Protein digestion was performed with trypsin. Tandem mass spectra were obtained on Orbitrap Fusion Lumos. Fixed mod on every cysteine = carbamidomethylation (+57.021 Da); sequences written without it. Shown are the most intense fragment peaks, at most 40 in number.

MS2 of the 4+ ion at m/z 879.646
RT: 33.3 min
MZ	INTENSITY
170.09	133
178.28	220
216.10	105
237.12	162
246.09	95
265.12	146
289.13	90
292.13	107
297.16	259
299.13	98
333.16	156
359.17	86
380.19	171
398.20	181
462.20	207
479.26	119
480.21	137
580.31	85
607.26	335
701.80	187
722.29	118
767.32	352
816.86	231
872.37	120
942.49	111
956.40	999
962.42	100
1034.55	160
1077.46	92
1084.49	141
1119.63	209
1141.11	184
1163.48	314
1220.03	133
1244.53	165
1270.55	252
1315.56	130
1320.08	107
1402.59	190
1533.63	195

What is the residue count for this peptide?
32 residues long.

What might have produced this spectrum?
{"GGTYTPAQTVTLGDETYQVMSACKPHDCGSQR": "near certain, 99%"}

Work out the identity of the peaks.
| m/z | ion |
|---|---|
| 956.40 | y8 |
| 767.32 | y13++ |
| 607.26 | y5 |
| 1163.48 | y20++ |
| 297.16 | internal PAQ |
| 1270.55 | y22++ |
| 816.86 | y14++ |
| 462.20 | b5-H2O |
| 1533.63 | y13 |
| 1402.59 | y12 |
| 701.80 | y12++ |
| 398.20 | internal TPAQ |
| 1244.53 | y10 |
| 237.12 | internal TY-CO |
| 265.12 | internal TY |
| 1084.49 | y9 |
| 480.21 | b5 |
| 1220.03 | y21++ |
| 1315.56 | y11 |
| 872.37 | y15-NH3++ |
| 722.29 | y6 |
| 292.13 | internal YQ |
| 1320.08 | y23++ |
| 216.10 | b3 |
| 962.42 | y16++ |
| 1077.46 | y18++ |
| 289.13 | internal CK |
| 359.17 | internal QVM |

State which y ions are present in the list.
y5, y6, y8, y9, y10, y11, y12, y13, y14, y16, y18, y20, y21, y22 and y23.

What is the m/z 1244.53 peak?
You are looking at y10 at m/z 1244.53, which corresponds to the last 10 residues (CKPHDCGSQR), charge 1+.

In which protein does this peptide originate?
Inhibitor of vertebrate lysozyme (ivy, P0AD60), residues 63 to 94 (shared; other genes: 1).